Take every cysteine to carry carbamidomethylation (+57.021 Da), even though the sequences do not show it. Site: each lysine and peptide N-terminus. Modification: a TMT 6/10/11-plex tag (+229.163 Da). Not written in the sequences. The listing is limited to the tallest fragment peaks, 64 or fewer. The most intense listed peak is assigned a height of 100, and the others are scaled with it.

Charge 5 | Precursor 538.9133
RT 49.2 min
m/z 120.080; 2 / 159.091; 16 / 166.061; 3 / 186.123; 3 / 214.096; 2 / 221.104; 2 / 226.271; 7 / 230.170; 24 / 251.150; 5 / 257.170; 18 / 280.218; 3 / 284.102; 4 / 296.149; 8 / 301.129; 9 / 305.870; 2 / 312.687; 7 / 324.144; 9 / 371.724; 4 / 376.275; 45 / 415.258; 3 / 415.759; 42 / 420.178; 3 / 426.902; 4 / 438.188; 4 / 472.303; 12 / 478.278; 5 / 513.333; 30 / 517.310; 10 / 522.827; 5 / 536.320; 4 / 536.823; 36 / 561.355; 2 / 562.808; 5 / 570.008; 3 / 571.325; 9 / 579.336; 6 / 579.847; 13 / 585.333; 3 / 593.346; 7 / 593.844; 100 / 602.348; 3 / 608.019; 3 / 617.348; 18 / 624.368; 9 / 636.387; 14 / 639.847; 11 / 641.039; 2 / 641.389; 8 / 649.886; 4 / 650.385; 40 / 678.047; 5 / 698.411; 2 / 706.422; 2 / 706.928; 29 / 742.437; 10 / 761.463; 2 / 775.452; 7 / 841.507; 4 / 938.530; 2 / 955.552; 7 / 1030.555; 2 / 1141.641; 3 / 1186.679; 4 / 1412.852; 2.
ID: KQDIENILHWNVTQHK
Est. probability: 99%
Alternatives: none
Modified residues: only the fixed ones | Molecular formula: C113[13C]12H199N30[15N]3O32 | Theoretical neutral mass: 2689.5273 Da | Precursor mass error: +1.1 ppm | Explained intensity: 84% | Cleavages seen: 13 of 15 | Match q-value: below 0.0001 | Source protein: Cytoplasmic aconitate hydratase (ACO1, P21399) | Location: 57-72 | Observed mass: 2689.530 Da
Assigned peaks:
m/z 120.080; 2 n/a / 159.091; 16 Imm-W / 166.061; 3 n/a / 186.123; 3 n/a / 214.096; 2 n/a / 221.104; 2 n/a / 226.271; 7 n/a / 230.170; 24 intact tag / 251.150; 5 int(LH) / 257.170; 18 y2++ / 280.218; 3 n/a / 284.102; 4 n/a / 296.149; 8 int(HW-CO) / 301.129; 9 int(WN) / 305.870; 2 n/a / 312.687; 7 y3-NH3++ / 324.144; 9 int(HW) / 371.724; 4 y4++ / 376.275; 45 y1+ / 415.258; 3 n/a / 415.759; 42 b3++ / 420.178; 3 n/a / 426.902; 4 y8+++ / 438.188; 4 int(HWN) / 472.303; 12 b4++ / 478.278; 5 y6++ / 513.333; 30 y2+ / 517.310; 10 b9+++ / 522.827; 5 n/a / 536.320; 4 n/a / 536.823; 36 b5++ / 561.355; 2 n/a / 562.808; 5 y7-NH3++ / 570.008; 3 n/a / 571.325; 9 y7++ / 579.336; 6 b10+++ / 579.847; 13 n/a / 585.333; 3 b6-NH3++ / 593.346; 7 n/a / 593.844; 100 b6++ / 602.348; 3 n/a / 608.019; 3 n/a / 617.348; 18 b11+++ / 624.368; 9 y3-NH3+ / 636.387; 14 n/a / 639.847; 11 y8++ / 641.039; 2 n/a / 641.389; 8 y3+ / 649.886; 4 n/a / 650.385; 40 b7++ / 678.047; 5 n/a / 698.411; 2 b8-NH3++ / 706.422; 2 n/a / 706.928; 29 b8++ / 742.437; 10 y4+ / 761.463; 2 n/a / 775.452; 7 b9++ / 841.507; 4 y5+ / 938.530; 2 y6-NH3+ / 955.552; 7 y6+ / 1030.555; 2 n/a / 1141.641; 3 y7+ / 1186.679; 4 b6+ / 1412.852; 2 b8+.

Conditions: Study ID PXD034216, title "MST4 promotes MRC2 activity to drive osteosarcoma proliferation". Organism(s): Homo sapiens. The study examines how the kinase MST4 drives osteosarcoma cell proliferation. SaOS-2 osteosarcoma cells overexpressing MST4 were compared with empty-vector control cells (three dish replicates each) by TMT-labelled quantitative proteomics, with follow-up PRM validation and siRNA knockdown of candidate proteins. Recorded for this sample: strain: SaOS-2; material: osteosarcoma cells; tmt mix: MST4 overexpression and empty vector control, three replicates each. Digestion was done with trypsin. Acquired on Orbitrap Fusion with HCD.